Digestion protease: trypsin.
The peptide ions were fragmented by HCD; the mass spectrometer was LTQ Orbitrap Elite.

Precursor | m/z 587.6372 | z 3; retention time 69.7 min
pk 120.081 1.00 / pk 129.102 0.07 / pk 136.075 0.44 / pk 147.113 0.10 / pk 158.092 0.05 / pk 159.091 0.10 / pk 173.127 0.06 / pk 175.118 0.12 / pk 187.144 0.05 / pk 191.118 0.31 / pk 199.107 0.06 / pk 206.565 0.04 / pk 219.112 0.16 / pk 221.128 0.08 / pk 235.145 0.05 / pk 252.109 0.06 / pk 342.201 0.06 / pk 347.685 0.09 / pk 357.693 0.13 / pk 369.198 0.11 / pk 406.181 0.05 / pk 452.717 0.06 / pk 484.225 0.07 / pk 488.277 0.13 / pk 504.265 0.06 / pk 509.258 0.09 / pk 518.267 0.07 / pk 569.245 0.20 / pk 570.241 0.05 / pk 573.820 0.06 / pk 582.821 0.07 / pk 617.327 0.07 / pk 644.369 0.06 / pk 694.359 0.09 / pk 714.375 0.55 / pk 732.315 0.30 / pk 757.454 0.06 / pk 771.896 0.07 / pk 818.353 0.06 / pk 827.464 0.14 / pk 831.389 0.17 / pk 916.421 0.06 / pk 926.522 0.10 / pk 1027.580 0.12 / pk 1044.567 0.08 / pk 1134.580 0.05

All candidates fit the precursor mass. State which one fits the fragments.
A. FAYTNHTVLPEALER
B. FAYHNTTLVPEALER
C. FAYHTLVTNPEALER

(A)
A count of matched b and y ions gives 11 for A, 9 for B and 7 for C.

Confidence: 0.99
Peaks accounted for: imm(F) = 120.081, imm(Y) = 136.075, y1-NH3+ = 158.092, y1+ = 175.118, a2+ = 191.118, b2+ = 219.112, int NH = 252.109, y6++ = 357.693, y4+ = 488.277, y10-H2O++ = 573.820, y10++ = 582.821, y5+ = 617.327, y6+ = 714.375, y13++ = 771.896, b7-NH3+ = 818.353, y7+ = 827.464, b8-H2O+ = 916.421, y8+ = 926.522, y9+ = 1027.580